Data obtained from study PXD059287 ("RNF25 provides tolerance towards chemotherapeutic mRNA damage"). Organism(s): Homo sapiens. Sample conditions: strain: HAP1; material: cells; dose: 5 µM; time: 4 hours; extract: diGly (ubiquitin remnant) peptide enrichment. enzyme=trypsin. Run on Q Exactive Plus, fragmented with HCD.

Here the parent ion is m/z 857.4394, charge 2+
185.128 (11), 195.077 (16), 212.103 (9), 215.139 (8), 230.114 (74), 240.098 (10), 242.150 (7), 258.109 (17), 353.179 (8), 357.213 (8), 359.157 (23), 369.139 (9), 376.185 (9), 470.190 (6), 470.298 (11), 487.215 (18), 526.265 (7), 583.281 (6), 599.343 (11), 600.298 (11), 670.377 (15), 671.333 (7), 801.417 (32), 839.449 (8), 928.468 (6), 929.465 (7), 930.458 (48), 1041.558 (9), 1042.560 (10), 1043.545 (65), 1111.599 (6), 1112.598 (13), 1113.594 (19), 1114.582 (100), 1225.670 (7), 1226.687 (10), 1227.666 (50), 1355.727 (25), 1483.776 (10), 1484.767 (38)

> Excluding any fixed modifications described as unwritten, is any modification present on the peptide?
Yes, it is modified: a heavy SILAC label on R15.

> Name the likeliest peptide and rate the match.
TQEQLALEMAELTAR(+10), probability 99%

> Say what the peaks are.
185.128 y1
212.103 b2-H2O
215.139 int. LT
230.114 b2
240.098 int. QE-H2O
242.150 int. QL
258.109 int. QE
357.213 y3
359.157 b3
470.190 b4-NH3
470.298 y4
487.215 b4
599.343 y5
600.298 b5
670.377 y6
671.333 b6
801.417 y7
930.458 y8
1043.545 y9
1114.582 y10
1227.666 y11
1355.727 y12
1484.767 y13

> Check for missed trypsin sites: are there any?
None were missed.

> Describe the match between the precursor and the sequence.
Computed m/z 857.4394, giving 0.0 ppm error.

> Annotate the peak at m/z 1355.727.
Assignment for m/z 1355.727: y12, i.e. the last 12 residues (QLALEMAELTAR), charge 1+.

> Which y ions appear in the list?
y1, y3, y4, y5, y6, y7, y8, y9, y10, y11, y12 and y13.